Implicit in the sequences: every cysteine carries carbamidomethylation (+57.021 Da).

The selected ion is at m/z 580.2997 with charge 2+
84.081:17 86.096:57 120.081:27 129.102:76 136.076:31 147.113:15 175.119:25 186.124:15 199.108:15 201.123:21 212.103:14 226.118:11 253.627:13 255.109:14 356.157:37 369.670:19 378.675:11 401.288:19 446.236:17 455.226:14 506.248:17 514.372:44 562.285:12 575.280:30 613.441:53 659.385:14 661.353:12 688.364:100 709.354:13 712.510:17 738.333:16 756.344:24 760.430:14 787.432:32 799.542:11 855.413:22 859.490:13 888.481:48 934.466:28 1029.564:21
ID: (ac)-TQTVIEAAER (prob. 99%)
Molecular formula: C48H82N14O19; Monoisotopic mass: 1158.5881 Da; Precursor mass error: -2.8 ppm; Cleavages seen: 6 of 9; Order not fixed by the main ion series: T1-Q2, A7-E9
Interpreted peaks: 688.364 (y6); 86.096 (immonium L/I); 888.481 (y8); 787.432 (y7); 575.280 (y5); 175.119 (y1); 446.236 (y4)

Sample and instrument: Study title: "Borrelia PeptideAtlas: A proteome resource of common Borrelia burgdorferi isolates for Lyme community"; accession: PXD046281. The sample analysed here came from Borreliella burgdorferi. The sample: run type: fraction series; strain: B31-5A4; extract: total proteome, high pH reversed-phase fractionation; fraction: fraction 7.